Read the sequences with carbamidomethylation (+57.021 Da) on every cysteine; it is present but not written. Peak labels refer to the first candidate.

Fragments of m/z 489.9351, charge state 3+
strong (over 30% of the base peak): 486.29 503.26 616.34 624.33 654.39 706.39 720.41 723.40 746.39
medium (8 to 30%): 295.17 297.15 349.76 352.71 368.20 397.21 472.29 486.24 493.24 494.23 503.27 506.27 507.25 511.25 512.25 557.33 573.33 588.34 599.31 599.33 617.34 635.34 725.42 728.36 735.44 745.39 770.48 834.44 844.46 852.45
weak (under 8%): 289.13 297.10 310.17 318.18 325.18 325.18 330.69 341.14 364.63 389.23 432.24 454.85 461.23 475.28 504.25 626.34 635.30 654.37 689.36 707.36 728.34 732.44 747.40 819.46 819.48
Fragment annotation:
ion	m/z
y(5)	624.33
y(6)	723.40
b(5)	616.34
b(4)	503.26
y(4)	511.25
b(4)-NH3	486.24
b(6)	745.39
y(7)	852.45
y(7)-H2O	834.44
b(7)	844.46
y(3)	397.21
y(4)-NH3	494.23
y(4)-H2O	493.24
b(5)-NH3	599.31
b(6)-NH3	728.36
Shortlist: {"KYPNLEVLNSYK": 0.99}
Formula: C68H106N16O20; Error: +4.5 ppm; Protein match: 50S ribosomal protein L15e (NEF87_002827, A0ABY6HUK7); Protein positions: 112-123; Protein's organism: Candidatus Lokiarchaeum; Order taken from the database: K1-N4, S10-K12

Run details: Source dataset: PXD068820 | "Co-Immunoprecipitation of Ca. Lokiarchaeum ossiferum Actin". The specimen is from Candidatus Lokiarchaeum ossiferum. Experimental condition: material: formaldehyde-crosslinked cell lysate; treatment: anti-Lokiactin antibody pull-down; extract: immunoprecipitation, on-bead digest. The proteins underwent trypsin digestion. Spectra were acquired on timsTOF HT.